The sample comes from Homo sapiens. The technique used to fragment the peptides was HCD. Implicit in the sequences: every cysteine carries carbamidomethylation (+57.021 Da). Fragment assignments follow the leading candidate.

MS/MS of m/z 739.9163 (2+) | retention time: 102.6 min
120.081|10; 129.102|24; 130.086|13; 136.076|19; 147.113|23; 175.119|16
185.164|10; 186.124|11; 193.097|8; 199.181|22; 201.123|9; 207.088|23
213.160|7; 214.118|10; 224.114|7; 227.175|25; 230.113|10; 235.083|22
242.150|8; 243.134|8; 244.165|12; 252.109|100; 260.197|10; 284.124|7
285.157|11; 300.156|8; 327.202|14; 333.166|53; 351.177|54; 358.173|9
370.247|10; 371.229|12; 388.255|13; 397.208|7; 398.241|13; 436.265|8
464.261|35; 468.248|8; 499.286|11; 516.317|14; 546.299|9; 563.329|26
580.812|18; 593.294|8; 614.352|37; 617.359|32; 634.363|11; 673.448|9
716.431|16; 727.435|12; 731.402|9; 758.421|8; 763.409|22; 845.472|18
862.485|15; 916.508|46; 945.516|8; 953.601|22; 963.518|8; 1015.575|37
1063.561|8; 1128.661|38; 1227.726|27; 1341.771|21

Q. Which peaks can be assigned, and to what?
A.
b2: 252.109
b3: 351.177
b3-H2O: 333.166
y8: 916.508
y10: 1128.661
y9: 1015.575
b4: 464.261
y5: 617.359
y11: 1227.726
b5: 563.329
y1-H2O: 129.102
y1: 147.113
b7: 763.409
b2-NH3: 235.083
y12: 1341.771
y7: 845.472
y6: 716.431
b8: 862.485
y4: 516.317
int. NVL: 327.202
y1-NH3: 130.086
y3: 388.255
y3-NH3: 371.229
int. NV-CO: 186.124
b6: 634.363
y4-NH3: 499.286
y2: 260.197
int. VL-CO: 185.164
int. TQ: 230.113
int. NV: 214.118
y3-H2O: 370.247
int. VT: 201.123
b10++: 546.299
p-NH3++: 731.402
int. TQQ: 358.173
b9-H2O: 945.516
b9: 963.518
a4: 436.265
int. VAE: 300.156
int. QL: 242.150
a2: 224.114
int. VL: 213.160

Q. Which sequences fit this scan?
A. HNVLVAEVTQQLK
Posterior probability: 99%
Runners-up: none in contention

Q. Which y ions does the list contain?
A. y1, y2, y3, y4, y5, y6, y7, y8, y9, y10, y11 and y12.

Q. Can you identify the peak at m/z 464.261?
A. m/z 464.261, ion b4, the first 4 residues (HNVL), charge 1+.

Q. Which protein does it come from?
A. Cullin-3 (CUL3, Q13618), residues 719 to 731.